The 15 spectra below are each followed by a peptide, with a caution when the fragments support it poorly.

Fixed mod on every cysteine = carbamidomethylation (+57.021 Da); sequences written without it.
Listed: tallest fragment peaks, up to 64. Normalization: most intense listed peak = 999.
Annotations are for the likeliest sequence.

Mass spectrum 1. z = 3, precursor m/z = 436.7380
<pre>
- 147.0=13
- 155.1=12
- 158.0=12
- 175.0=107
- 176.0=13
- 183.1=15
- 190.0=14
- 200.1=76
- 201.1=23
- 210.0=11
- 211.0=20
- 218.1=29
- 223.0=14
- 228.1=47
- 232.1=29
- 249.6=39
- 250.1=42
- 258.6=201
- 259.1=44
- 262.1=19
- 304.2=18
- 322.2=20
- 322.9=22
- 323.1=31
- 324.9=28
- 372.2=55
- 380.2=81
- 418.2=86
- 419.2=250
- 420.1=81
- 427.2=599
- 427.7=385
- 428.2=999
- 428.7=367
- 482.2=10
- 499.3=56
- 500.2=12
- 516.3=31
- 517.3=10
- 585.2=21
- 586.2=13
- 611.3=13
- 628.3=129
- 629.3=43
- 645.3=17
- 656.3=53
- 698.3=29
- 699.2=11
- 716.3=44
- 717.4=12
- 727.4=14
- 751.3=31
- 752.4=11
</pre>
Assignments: none made
Top candidate: no confident match

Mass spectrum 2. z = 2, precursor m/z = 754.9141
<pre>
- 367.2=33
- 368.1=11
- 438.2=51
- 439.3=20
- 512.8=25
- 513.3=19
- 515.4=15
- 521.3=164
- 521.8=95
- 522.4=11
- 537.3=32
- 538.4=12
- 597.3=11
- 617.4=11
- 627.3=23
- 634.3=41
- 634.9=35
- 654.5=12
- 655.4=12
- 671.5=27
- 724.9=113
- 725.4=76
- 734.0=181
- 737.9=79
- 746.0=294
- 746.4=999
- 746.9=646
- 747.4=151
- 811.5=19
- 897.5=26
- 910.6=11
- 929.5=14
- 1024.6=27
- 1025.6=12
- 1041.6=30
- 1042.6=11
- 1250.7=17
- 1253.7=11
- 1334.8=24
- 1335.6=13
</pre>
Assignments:
y4 515.4
y5 +R 671.5
y9 1041.6
y9^2 521.3
y11^2 +PE 634.3
b12 1334.8
y9-NH3 1024.6
a5 537.3
parent-H2O^2 746.0
y9-NH3 13C 1025.6
y9 13C 1042.6
b12 13C 1335.6
Top candidate: QLPEPGSERQVLR
Est. probability: 80%

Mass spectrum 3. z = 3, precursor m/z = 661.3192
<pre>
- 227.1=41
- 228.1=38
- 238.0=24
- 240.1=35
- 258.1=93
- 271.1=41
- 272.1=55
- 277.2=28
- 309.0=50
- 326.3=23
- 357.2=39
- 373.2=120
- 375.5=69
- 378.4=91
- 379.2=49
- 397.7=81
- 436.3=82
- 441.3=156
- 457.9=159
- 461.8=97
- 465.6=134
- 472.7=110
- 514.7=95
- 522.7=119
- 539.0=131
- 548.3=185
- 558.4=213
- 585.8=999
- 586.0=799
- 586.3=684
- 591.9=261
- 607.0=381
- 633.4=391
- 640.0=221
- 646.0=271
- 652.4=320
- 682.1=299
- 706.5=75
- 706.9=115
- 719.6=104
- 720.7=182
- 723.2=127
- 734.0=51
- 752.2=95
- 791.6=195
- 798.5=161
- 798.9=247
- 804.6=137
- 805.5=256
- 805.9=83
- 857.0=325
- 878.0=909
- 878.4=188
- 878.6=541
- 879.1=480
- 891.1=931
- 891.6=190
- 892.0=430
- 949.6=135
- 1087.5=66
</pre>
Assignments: none made
Top candidate: no confident match

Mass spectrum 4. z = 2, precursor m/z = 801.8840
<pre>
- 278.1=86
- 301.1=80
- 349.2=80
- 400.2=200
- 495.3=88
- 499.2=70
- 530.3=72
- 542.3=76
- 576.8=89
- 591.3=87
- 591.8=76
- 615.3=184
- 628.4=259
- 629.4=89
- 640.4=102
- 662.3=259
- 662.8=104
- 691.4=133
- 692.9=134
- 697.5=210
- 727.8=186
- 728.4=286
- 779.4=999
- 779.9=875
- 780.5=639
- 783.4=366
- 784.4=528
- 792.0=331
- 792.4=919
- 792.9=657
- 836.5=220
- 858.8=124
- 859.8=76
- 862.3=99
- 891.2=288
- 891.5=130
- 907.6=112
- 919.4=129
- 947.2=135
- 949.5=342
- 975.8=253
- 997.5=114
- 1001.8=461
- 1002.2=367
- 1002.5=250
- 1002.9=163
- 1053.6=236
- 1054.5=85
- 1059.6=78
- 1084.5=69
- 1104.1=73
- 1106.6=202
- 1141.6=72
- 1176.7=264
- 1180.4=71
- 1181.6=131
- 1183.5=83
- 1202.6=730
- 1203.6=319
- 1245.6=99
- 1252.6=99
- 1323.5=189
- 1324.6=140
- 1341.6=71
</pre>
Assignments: none made
Top candidate: unknown

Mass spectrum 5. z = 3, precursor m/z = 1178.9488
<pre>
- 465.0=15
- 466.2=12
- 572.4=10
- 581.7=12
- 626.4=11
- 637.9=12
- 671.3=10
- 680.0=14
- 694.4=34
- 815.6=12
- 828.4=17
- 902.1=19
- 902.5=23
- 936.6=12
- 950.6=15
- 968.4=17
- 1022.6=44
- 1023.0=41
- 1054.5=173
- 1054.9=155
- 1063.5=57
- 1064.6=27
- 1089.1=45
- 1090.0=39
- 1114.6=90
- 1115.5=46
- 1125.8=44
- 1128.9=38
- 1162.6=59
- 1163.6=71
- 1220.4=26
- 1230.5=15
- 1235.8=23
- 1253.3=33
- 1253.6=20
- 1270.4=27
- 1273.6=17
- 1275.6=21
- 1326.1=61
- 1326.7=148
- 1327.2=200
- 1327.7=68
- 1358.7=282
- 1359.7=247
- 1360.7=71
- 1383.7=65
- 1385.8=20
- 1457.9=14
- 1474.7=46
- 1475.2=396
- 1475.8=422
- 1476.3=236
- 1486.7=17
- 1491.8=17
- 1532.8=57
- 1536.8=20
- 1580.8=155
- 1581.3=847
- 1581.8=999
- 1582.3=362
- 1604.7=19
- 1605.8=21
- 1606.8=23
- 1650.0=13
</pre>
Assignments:
y7 694.4
y10 +QQL 1063.5
y11 +V 1162.6
y13 +PV 1358.7
y19^2 1022.6
y21^2 +AI 1114.6
y24^2 +FYL 1326.7
y27^2 +PSI 1475.2
y29^2 +PD 1581.3
y29^3 1054.5
b20^2 1089.1
y10 13C 1064.6
y13 13C 1359.7
Top candidate: GSTEPDPSIFYLAIRPADFVPVVQQLSAAGFNK
Est. probability: 90%

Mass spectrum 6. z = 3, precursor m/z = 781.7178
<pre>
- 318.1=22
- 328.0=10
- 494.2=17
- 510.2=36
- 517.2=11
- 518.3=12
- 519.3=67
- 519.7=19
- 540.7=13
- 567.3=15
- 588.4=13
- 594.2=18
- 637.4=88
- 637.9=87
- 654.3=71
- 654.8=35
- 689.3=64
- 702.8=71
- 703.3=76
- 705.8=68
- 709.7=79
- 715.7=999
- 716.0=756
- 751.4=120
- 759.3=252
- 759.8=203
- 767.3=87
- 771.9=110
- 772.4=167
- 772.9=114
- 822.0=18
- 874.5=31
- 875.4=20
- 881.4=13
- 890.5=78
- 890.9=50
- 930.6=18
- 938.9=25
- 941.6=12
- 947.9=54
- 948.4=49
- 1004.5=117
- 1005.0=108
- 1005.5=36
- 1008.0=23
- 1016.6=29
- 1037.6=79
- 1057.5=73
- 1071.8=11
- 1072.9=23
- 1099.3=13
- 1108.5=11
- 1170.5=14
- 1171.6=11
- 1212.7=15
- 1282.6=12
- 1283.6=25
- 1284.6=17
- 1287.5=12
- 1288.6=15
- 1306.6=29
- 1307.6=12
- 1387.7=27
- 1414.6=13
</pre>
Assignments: none made
Top candidate: not identified

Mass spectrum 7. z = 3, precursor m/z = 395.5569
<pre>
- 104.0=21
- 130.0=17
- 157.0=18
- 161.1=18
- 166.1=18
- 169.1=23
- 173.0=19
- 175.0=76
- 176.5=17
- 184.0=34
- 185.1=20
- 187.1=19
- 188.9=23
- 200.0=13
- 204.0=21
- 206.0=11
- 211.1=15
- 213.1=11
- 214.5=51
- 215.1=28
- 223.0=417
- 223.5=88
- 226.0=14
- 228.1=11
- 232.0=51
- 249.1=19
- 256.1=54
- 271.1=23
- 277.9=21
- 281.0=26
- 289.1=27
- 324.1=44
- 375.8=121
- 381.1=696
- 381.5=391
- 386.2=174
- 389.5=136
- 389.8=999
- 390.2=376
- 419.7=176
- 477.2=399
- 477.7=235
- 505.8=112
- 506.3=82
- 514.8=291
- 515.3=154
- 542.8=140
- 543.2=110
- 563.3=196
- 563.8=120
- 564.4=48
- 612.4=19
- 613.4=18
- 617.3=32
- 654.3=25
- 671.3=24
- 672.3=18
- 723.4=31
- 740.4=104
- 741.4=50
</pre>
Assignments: none made
Top candidate: not identified

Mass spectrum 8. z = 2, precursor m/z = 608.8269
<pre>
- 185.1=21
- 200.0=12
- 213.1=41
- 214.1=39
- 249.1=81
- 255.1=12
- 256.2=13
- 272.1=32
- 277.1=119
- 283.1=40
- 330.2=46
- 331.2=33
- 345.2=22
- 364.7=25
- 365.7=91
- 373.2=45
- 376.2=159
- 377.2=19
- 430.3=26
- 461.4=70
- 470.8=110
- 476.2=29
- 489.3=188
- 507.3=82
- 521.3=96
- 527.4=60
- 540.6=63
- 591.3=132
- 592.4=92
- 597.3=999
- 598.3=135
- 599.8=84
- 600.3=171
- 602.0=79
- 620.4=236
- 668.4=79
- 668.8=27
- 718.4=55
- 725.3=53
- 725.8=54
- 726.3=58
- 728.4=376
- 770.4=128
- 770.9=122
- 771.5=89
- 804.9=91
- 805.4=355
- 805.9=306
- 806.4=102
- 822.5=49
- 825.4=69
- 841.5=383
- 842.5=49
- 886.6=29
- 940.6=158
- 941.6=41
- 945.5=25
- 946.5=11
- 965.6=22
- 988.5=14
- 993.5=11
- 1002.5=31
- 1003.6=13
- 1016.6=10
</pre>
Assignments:
y2 +PR 272.1
y5 +PNN 597.3
y6 +M 728.4
y6^2 364.7
y7 +L 841.5
y8 +V 940.6
y8^2 470.8
y9^2 +L 527.4
b2 +YL 277.1
b3 +V 376.2
b4 +L 489.3
b5 +M 620.4
b8 +PNN 945.5
a2 249.1
a4 461.4
parent-H2O^2 599.8
b3 13C 377.2
y5 13C 598.3
y7 13C 842.5
y8 13C 941.6
b8 13C 946.5
Top candidate: YLVLMPNNPR
Est. probability: 85%

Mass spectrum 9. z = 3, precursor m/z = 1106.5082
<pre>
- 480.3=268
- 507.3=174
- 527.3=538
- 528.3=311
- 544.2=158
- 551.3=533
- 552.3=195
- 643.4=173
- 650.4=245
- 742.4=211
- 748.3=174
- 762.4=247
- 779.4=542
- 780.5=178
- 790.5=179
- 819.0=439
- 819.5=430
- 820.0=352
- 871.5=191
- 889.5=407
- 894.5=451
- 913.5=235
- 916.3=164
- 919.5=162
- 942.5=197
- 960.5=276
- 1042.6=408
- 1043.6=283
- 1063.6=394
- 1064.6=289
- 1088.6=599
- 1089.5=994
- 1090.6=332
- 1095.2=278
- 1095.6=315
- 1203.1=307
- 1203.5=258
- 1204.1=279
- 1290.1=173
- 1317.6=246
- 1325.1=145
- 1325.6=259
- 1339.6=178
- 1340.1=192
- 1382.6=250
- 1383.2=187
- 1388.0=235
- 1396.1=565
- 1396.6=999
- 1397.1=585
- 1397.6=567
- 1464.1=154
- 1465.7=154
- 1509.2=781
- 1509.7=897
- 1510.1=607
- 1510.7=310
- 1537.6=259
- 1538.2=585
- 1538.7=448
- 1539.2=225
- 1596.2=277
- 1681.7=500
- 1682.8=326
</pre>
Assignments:
y5 527.3
y9 913.5
y10 +E 1042.6
y12 +FQ 1317.6
y14^2 +RY 819.0
y28^2 1464.1
b11 1095.6
b15^2 748.3
b17 +AD 1681.7
b18^2 +R 919.5
b22^2 1203.1
b26^2 1396.1
b28^2 +PE 1509.7
b29^2 +G 1538.2
y10 13C 1043.6
b17 13C 1682.8
Top candidate: AYRGMGSLGAMQQGSADRYFQENSANPEGPK
Est. probability: 90%

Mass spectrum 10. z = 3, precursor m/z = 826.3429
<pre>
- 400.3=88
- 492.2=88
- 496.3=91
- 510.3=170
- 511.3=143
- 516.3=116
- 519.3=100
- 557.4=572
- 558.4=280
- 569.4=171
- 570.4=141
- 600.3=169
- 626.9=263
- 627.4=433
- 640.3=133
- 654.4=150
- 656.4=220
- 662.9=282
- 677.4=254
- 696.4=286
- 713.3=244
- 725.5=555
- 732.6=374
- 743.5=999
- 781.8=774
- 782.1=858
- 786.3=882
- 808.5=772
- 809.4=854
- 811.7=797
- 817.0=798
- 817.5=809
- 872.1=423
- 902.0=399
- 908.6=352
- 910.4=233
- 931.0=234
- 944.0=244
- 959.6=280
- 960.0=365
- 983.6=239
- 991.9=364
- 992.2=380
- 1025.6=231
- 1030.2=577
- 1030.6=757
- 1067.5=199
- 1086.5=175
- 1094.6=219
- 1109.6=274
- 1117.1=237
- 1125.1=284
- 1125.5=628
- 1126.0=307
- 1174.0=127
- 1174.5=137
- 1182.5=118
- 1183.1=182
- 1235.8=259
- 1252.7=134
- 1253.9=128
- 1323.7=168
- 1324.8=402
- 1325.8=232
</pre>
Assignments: none made
Top candidate: not identified

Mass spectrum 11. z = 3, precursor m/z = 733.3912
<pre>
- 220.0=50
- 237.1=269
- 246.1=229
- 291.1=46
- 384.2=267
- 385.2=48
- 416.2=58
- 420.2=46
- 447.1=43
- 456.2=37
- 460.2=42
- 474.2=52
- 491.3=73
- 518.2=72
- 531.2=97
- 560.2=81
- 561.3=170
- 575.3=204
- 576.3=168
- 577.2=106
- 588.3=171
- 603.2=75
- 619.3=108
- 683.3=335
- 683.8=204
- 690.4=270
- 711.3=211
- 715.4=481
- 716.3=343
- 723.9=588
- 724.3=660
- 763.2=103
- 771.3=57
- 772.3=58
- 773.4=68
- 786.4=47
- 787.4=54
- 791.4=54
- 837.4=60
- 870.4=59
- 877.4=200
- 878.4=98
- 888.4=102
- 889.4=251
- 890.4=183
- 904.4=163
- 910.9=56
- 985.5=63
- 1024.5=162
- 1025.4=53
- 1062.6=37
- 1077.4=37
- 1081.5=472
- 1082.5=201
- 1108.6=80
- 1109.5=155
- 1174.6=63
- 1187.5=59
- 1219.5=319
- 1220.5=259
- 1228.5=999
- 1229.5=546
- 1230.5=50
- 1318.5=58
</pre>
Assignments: none made
Top candidate: none found

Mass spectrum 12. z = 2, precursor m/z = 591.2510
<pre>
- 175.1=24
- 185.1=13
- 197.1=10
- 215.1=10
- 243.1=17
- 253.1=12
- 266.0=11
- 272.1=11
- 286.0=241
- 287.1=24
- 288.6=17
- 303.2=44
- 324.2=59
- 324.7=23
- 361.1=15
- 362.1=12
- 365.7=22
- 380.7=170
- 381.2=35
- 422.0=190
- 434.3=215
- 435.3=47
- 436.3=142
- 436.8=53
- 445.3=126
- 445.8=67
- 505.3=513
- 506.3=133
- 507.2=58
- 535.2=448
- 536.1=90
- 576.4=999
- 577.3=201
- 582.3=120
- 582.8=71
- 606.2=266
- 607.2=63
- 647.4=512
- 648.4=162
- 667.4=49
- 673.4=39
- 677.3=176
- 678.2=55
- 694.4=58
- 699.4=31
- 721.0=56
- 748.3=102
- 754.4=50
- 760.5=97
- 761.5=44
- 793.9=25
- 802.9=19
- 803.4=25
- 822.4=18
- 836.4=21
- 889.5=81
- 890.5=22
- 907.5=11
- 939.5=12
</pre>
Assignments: none made
Top candidate: no reliable match

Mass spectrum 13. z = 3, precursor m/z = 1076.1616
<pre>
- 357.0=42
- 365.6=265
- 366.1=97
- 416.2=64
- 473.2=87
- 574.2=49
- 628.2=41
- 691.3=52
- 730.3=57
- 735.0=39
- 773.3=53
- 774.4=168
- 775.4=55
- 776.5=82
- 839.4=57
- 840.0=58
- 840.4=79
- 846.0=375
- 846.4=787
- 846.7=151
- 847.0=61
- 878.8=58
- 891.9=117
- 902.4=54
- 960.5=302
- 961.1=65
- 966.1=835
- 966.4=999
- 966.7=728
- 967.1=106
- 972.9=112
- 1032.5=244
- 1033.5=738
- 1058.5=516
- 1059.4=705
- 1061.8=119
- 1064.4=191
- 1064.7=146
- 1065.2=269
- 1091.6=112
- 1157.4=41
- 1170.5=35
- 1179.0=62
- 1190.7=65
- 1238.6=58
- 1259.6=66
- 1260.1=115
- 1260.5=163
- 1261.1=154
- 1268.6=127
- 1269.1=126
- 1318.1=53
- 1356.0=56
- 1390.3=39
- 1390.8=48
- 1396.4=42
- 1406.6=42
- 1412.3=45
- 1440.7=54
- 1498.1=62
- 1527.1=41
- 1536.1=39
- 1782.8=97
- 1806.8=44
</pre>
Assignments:
y4 416.2
y7 +GRT 730.3
y7^2 365.6
y21^3 846.4
y25^3 966.4
b7 691.3
y21-H2O^2 1259.6
y16-H2O^2 or y16-NH3^2 972.9
y27-H2O^3 or y27-NH3^3 1032.5
y21^2 or b22-H2O^2 1268.6
Top candidate: NTDGSTDYGILQINSRWWCNDGRTPGSR
Est. probability: 50%

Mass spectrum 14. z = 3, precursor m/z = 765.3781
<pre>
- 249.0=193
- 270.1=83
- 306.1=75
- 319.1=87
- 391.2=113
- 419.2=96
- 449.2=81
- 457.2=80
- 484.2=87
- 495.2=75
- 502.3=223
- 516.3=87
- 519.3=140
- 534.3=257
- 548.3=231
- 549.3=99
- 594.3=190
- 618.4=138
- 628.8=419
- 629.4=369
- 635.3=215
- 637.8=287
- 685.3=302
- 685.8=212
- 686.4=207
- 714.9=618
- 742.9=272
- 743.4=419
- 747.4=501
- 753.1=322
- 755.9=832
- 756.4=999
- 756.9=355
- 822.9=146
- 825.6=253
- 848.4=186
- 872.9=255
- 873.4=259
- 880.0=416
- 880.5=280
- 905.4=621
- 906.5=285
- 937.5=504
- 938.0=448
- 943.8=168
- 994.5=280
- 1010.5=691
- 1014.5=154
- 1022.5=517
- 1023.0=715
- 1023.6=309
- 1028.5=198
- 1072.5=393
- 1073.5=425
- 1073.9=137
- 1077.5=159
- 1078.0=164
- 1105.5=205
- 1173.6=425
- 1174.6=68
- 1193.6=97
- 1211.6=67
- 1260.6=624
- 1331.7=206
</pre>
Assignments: none made
Top candidate: none found

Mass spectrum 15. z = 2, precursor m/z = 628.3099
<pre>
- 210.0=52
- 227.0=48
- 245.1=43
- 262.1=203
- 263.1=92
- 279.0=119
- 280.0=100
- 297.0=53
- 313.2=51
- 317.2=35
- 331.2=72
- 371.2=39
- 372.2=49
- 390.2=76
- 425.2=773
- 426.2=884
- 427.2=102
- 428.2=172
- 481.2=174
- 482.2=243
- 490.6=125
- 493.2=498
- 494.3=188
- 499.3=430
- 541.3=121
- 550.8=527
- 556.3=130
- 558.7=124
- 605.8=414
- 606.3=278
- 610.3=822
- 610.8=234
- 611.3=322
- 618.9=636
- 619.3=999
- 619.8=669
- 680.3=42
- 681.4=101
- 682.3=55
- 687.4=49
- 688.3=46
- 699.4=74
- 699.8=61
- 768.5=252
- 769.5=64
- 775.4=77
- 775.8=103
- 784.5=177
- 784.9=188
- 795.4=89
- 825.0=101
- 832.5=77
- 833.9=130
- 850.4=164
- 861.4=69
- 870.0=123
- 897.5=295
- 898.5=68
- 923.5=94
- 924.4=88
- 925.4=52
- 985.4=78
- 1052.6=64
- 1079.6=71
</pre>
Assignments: none made
Top candidate: not identified

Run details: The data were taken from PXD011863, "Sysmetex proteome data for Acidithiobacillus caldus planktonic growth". Sample origin: Acidithiobacillus caldus. Part of a biomining project studying planktonic and mineral-attached (biofilm) cells of acidophilic bacteria during chalcopyrite bioleaching, alone or in combinations and inoculation orders. This dataset holds proteomes of planktonic Acidithiobacillus caldus cells. Protein cleavage by trypsin. Recorded on LTQ Orbitrap Elite. Fragments were measured at unit resolution, so match them within 0.5 m/z.